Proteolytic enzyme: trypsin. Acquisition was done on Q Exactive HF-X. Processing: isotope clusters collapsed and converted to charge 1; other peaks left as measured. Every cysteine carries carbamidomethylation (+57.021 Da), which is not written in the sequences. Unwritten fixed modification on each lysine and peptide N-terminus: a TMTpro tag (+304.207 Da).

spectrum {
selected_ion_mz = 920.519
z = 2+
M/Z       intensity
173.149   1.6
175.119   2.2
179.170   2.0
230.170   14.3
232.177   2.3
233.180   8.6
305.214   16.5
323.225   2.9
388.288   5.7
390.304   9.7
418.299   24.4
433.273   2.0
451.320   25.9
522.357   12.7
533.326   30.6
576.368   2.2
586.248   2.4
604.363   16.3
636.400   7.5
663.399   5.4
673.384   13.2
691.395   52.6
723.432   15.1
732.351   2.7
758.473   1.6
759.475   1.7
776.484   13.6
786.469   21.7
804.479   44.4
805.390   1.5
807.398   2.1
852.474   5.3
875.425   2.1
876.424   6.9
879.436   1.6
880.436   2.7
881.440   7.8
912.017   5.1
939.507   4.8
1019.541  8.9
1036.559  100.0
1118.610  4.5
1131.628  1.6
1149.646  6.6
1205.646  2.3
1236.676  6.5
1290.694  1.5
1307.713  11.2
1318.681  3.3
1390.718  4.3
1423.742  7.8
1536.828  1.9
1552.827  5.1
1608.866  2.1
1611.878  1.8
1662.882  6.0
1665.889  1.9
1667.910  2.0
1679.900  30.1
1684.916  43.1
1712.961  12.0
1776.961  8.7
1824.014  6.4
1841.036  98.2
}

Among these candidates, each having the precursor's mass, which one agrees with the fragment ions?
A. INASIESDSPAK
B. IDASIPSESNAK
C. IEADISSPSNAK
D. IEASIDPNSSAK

B

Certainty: 0.99
Matched peaks:
451.320,y1
522.357,y2
636.400,y3
723.432,y4
852.474,y5
939.507,y6
1036.559,y7
1149.646,y8
1236.676,y9
1307.713,y10
418.299,b1
533.326,b2
604.363,b3
691.395,b4
804.479,b5
1318.681,b10
1019.541,y7-17
1131.628,y8-18
1290.694,y10-17
673.384,b4-18
786.469,b5-18
390.304,a1
576.368,a3
663.399,a4
776.484,a5
586.248,int PSESNA
305.214,tag ion